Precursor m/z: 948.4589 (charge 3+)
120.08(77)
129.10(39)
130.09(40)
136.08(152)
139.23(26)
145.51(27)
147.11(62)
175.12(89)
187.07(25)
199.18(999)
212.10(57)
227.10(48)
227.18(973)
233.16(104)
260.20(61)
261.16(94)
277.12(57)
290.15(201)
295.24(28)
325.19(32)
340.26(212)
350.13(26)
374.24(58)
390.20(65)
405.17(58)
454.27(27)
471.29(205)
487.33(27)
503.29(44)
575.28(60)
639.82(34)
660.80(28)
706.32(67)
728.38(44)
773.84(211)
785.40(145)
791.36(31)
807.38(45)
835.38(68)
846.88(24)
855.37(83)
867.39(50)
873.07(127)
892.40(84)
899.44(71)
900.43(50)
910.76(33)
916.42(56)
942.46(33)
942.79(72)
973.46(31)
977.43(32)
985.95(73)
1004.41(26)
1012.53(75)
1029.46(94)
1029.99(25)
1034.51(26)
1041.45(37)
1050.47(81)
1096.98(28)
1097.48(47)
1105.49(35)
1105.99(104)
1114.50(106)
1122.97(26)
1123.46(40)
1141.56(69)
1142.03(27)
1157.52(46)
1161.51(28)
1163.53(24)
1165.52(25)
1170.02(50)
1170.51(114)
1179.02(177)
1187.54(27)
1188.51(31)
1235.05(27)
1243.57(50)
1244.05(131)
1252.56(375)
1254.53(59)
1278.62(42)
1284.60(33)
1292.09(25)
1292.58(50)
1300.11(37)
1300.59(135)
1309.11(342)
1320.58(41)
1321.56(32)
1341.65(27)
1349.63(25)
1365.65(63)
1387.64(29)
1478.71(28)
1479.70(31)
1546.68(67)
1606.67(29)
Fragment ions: -
Candidates, best first: not identified

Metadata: Species of origin: Bos taurus. Digestion protease: trypsin. Run on Q Exactive Plus, fragmented with HCD.